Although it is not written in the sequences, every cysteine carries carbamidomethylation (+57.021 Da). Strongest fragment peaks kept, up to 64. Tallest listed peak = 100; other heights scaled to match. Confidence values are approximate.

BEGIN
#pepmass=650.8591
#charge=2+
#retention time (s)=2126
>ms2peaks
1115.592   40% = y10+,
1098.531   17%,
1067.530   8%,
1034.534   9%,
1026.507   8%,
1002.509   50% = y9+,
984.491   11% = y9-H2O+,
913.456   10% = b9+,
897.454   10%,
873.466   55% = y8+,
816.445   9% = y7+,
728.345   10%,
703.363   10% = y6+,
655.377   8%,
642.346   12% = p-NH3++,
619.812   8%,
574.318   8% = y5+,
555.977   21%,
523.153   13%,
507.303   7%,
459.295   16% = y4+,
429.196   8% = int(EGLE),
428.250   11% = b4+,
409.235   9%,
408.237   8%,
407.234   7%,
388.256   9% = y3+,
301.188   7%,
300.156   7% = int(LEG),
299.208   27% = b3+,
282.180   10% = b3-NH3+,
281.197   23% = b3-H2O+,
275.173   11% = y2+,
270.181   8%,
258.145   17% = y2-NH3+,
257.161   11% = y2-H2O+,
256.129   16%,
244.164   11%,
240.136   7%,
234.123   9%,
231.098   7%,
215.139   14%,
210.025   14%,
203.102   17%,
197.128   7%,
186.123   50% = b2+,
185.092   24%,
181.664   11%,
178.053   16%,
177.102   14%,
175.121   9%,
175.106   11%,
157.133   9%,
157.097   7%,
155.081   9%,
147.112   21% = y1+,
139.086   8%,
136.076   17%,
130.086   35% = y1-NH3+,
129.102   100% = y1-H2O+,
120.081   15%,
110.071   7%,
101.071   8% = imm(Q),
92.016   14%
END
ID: GKLEGLEDALQK
Certainty: near certain, 99%
Modifications: none
Precursor error: +0.2 ppm
Explained intensity: 57%
Precursor neutral mass: 1299.704 Da
Order not shown by the fragments: G1-K2

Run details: Biological source: Mus musculus. Recorded for this sample: material: keratinocytes; genotype: Cre-inducible TurboID-MAP3K1 transgenic. The proteins had been digested by trypsin. Note that the data were acquired on Orbitrap Eclipse with HCD fragmentation.